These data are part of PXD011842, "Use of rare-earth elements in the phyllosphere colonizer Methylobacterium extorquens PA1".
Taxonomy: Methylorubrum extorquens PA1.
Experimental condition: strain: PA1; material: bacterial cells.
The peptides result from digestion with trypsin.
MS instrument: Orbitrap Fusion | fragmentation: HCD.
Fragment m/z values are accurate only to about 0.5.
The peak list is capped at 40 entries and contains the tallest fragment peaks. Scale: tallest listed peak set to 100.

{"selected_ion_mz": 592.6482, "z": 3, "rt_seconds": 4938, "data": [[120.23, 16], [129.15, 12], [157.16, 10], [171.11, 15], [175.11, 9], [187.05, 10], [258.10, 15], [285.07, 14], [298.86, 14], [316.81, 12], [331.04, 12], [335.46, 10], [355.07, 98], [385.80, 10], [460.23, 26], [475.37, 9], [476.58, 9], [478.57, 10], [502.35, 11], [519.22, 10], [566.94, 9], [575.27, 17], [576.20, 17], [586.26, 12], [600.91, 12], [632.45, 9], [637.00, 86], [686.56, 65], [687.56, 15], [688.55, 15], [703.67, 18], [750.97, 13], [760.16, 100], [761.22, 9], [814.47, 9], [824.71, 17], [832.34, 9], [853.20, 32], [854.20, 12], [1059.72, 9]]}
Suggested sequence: AGEFVTLRDVIDEVGR (99%)
Modifications: none
Precursor error: +0.8 ppm
Matched intensity: 55%
Bonds covered: 11 of 15
Protein's organism: Methylorubrum extorquens
Observed mass: 1774.923 Da
Residues the ladder does not order: L7-V10, V14-G15
Labelled peaks:
120.23 → Imm-F
129.15 → b2
175.11 → y1
258.10 → b3
331.04 → y3
460.23 → y4
575.27 → y5
586.26 → y10^2
637.00 → y11^2
686.56 → y12^2
688.55 → y6
750.97 → y13-H2O^2
760.16 → y13^2
824.71 → y14^2
853.20 → y15^2